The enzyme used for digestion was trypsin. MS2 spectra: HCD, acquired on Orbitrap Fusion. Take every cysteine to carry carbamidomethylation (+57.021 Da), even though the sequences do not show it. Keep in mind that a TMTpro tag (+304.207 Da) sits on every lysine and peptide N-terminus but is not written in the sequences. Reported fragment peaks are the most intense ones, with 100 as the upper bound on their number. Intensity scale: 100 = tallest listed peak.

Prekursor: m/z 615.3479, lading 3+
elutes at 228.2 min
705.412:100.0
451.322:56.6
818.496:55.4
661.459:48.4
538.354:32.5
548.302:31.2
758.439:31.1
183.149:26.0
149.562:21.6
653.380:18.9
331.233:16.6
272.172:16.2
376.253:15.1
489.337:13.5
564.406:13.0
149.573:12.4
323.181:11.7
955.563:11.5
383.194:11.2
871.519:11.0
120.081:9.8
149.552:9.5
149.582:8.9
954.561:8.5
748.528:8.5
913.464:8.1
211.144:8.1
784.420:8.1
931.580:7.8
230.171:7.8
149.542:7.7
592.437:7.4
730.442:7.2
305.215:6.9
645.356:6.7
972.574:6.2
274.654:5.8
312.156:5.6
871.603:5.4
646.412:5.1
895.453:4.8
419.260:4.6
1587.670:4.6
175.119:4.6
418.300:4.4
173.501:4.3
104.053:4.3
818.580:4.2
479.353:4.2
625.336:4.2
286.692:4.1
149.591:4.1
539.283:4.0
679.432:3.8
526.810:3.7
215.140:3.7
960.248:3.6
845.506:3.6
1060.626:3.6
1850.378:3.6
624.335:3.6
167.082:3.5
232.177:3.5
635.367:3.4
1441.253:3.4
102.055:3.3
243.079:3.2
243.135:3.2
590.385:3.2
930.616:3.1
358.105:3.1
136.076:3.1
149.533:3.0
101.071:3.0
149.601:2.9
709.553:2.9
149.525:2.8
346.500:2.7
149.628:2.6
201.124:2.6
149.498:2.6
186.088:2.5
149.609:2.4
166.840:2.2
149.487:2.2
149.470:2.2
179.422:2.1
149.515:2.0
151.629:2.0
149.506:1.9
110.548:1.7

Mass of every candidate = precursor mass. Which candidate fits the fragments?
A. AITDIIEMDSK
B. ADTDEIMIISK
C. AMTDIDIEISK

Result: A, AITDIIEMDSK. b and y ions with a match: 12 for A, 3 for B and 3 for C.

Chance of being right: 99%
Fragment assignments:
102.055  imm. E
104.053  imm. M
305.215  tag ion
376.253  b1
451.322  y1
489.337  b2
538.354  y2
590.385  b3
635.367  y3-H2O
653.380  y3
705.412  b4
784.420  y4
818.496  b5
895.453  y5-H2O
913.464  y5
931.580  b6
1060.626  b7
Apparently also in the isolation window: NEPLLTPIPLK [z=3] - b2 548.302, y2 564.406, b3 645.356, y3 661.459, b4 758.439, b5 871.519, b6 972.574